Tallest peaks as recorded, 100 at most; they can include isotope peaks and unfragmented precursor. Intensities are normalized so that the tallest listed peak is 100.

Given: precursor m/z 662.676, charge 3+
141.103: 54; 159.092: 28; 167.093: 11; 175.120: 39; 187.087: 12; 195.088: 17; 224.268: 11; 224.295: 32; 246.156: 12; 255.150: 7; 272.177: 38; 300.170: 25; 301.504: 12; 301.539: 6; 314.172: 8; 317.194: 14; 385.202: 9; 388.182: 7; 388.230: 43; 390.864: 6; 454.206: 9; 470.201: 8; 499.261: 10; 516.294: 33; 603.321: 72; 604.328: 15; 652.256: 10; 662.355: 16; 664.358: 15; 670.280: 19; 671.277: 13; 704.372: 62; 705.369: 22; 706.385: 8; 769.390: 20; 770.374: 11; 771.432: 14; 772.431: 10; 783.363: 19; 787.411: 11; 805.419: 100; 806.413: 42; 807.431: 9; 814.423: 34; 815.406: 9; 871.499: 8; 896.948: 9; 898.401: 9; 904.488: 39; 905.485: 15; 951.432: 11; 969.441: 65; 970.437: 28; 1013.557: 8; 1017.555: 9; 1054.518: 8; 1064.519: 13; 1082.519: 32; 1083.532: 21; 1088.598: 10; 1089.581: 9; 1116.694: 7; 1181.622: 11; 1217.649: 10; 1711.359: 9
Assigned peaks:
175.120: y1
246.156: y2
317.194: y3
388.230: y4
516.294: y5
603.321: y6
704.372: y7
805.419: y8
904.488: y9
1017.555: y10
1088.598: y11
1217.649: y12
300.170: b2
898.401: b8
969.441: b9
1082.519: b10
499.261: y5-NH3
787.411: y8-H2O
951.432: b9-H2O
1064.519: b10-H2O
272.177: a2
167.093: GH-CO internal
195.088: GH internal
314.172: EAI internal
388.182: TSQA internal
159.092: imm. W
604.328: y6 iso1
705.369: y7 iso1
905.485: y9 iso1
970.437: b9 iso1
Proposed peptide: LWSSGHTEAIVTTSQAAAR
Confidence in the match: 0.99
Modifications: none | Chemical formula: C85H136N26O29 | Calculated mass: 1984.9967 Da | Share of listed intensity explained: 62% | Bond coverage: 13 of 18 | Measured neutral mass: 1985.006 Da | Residues whose order the peaks leave open: L1-W2, S3-T7

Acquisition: Taxonomy: Streptomyces peucetius subsp. caesius. Digested with trypsin. Fragment spectra were generated by HCD and measured on Q Exactive HF.